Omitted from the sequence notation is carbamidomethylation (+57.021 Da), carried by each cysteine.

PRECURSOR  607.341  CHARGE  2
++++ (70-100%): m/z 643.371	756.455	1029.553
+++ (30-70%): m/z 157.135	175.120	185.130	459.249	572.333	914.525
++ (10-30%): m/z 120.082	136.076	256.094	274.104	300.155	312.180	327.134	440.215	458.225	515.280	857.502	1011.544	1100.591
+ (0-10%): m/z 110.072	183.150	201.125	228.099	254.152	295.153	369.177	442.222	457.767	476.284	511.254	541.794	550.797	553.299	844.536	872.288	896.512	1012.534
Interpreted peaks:
m/z 175.12: y1+ +R
m/z 312.18: y2+ +H
m/z 459.25: y3+ +F
m/z 572.33: y4+ +I
m/z 643.37: y5+ +A
m/z 756.46: y6+ +L
m/z 857.50: y7+ +T
m/z 914.53: y8+ +G
m/z 457.77: y8++
m/z 1029.55: y9+ +D
m/z 515.28: y9++
m/z 1100.59: y10+ +A
m/z 550.80: y10++
m/z 185.13: b2+ +LA
m/z 300.16: b3+ +D
m/z 458.23: b5+ +GT
m/z 295.15: y2-NH3+
m/z 442.22: y3-NH3+
m/z 896.51: y8-H2O+
m/z 1011.54: y9-H2O+
m/z 1012.53: y9-NH3+
m/z 541.79: y10-H2O++
m/z 440.22: b5-H2O+
m/z 553.30: b6-H2O+
m/z 157.14: a2+
m/z 256.09: internal DGT-H2O
m/z 274.10: internal DGT
m/z 110.07: imm(H)
m/z 120.08: imm(F)
Candidate sequences:
* LADGTLAIFHR (confidence 99%)
PTMs: none; Observed mass: 1212.667 Da

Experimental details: The sample under study is from Homo sapiens. Acquired with HCD fragmentation.